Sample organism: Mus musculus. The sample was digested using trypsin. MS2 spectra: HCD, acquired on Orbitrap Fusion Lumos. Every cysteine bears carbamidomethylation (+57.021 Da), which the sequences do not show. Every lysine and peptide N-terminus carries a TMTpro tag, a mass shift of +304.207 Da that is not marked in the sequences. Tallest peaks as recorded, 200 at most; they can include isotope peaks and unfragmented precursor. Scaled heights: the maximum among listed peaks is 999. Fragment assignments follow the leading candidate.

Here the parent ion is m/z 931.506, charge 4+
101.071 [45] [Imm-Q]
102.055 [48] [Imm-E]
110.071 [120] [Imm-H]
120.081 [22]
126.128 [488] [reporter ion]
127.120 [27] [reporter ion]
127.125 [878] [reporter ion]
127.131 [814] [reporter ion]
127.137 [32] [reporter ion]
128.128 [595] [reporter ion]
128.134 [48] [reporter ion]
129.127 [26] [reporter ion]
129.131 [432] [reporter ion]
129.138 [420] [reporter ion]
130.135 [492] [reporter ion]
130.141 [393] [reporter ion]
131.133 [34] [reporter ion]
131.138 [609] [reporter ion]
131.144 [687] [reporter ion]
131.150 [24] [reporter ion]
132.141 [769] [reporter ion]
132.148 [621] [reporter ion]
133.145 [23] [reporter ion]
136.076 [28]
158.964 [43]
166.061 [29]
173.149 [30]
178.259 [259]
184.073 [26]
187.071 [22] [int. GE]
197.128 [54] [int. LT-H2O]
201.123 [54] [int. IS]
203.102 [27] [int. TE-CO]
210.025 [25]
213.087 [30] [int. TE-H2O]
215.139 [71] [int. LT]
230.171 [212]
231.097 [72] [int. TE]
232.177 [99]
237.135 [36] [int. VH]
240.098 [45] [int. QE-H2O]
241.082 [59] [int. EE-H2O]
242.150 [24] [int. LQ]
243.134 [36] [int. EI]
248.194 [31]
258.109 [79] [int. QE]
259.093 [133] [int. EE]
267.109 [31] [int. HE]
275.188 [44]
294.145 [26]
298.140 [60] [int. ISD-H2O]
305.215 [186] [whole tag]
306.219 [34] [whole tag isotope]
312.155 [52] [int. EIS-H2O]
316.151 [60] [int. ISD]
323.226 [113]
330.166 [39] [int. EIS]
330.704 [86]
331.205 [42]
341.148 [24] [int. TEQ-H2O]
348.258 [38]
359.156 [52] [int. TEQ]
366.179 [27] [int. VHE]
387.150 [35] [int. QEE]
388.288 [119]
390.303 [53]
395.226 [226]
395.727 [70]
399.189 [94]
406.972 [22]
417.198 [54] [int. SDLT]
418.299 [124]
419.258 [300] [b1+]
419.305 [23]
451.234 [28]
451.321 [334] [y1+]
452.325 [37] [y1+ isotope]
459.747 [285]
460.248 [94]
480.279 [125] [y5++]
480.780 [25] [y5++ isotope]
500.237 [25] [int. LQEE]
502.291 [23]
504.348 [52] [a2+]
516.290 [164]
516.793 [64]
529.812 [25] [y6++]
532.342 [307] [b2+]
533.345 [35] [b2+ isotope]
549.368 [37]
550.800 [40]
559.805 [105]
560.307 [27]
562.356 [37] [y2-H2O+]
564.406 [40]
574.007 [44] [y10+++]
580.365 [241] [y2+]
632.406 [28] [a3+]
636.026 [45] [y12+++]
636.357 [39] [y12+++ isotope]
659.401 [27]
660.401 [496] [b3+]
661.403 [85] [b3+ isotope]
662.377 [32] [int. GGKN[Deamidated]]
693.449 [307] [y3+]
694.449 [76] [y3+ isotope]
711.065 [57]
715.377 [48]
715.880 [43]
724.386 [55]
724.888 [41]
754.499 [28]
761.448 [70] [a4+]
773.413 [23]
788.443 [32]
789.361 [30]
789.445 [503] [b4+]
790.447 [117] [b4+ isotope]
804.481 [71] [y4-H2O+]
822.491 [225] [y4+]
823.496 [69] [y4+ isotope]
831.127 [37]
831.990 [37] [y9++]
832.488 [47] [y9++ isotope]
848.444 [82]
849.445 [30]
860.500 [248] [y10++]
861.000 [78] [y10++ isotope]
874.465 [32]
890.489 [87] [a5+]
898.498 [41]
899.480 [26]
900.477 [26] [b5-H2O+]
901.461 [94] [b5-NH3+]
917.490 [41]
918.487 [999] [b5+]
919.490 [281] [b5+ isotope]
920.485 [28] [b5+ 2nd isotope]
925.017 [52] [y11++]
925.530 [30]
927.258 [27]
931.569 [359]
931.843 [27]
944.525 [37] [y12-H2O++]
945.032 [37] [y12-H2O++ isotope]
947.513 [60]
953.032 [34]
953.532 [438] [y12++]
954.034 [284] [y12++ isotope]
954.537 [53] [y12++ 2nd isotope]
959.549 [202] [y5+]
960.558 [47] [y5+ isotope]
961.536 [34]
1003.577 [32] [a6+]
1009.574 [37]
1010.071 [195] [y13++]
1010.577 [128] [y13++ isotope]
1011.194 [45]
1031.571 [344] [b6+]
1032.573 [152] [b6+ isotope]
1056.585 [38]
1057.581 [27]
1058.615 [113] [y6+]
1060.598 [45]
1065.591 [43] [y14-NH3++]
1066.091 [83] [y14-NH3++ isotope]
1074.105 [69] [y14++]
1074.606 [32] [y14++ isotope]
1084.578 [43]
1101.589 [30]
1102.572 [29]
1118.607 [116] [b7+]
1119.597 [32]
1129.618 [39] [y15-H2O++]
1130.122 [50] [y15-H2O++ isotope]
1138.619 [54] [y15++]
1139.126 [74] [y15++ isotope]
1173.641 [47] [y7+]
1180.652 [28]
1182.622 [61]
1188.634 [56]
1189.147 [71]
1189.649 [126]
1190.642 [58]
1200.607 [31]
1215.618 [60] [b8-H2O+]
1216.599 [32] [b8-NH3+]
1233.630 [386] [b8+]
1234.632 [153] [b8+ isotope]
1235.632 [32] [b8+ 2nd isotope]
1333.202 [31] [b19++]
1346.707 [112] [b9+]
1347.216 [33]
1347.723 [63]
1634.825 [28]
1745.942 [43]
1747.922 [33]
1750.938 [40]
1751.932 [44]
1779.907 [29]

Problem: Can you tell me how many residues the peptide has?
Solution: 25 amino acid residues.

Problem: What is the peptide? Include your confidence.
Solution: NLQEEISDLTEQLGEGGKN[Deamidated]VHELEK [very strong, 99%]

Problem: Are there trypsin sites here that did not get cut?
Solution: No cut occurred after K18, so the count is 1.